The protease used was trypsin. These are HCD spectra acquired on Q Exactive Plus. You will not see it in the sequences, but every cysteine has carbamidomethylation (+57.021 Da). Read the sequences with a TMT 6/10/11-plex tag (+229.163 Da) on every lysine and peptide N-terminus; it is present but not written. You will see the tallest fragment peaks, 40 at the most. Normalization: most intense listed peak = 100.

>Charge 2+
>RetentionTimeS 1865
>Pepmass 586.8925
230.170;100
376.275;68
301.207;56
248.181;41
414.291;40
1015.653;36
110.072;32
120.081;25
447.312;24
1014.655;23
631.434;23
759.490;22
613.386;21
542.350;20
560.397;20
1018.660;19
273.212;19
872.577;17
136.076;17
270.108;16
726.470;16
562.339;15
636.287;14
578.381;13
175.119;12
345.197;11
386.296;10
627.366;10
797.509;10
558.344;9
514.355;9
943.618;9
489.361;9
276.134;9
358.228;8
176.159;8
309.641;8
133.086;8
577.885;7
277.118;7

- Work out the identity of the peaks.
  376.275: y1 | 447.312: y2 | 560.397: y3 | 631.434: y4 | 759.490: y5 | 872.577: y6 | 301.207: b1 | 414.291: b2 | 542.350: b3 | 613.386: b4 | 726.470: b5 | 797.509: b6 | 273.212: a1 | 386.296: a2 | 514.355: a3 | 577.885: precursor-H2O(2+) | 578.381: precursor-NH3(2+) | 230.170: whole tag

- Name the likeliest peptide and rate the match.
  AIQALAK
Assignment confidence: 99%